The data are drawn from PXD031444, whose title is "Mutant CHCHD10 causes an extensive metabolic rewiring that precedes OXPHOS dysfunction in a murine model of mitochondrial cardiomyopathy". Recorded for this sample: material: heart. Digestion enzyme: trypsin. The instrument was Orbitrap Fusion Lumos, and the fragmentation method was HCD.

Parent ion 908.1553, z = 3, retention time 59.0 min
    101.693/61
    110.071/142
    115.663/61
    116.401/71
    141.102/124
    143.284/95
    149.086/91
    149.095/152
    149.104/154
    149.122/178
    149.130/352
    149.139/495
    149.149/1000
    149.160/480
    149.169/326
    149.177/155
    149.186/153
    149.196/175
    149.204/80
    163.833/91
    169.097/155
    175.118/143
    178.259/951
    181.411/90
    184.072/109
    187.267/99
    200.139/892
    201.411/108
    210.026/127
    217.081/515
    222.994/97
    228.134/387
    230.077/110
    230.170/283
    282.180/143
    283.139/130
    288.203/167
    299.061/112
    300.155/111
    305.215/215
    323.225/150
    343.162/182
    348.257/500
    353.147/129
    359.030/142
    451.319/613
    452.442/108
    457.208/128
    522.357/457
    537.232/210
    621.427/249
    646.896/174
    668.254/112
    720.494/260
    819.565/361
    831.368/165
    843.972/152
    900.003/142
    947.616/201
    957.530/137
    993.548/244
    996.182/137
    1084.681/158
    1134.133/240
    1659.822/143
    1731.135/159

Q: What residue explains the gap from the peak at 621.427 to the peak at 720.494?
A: Observed difference: 99.067. Matching residue: valine (V). Residue mass: 99.068.

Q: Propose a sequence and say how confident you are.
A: NIDNPAIADIYTEHAHQVVVAK(+304.21)
Reliability: 0.99
Next best: none in contention

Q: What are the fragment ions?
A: 110.07 = imm H; 200.14 = a2; 228.13 = b2; 282.18 = internal PAI; 283.14 = internal NPA; 300.16 = internal IAD; 305.22 = intact tag; 343.16 = b3; 451.32 = y1; 457.21 = b4; 522.36 = y2; 537.23 = b5-NH3; 621.43 = y3; 646.90 = y9 2+; 720.49 = y4; 819.57 = y5; 900.00 = y13 2+; 947.62 = y6; 957.53 = y14 2+; 1084.68 = y7

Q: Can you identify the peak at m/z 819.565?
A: Peak m/z 819.565 -> y5: the last 5 residues (VVVAK), charge 1+.

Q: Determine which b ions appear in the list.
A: b2, b3 and b4.

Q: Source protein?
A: WD repeat-containing protein 1 (Wdr1, O88342), residues 44 to 65.

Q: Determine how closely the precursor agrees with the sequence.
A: Theoretical m/z = 908.1543, thus error = +1.1 ppm.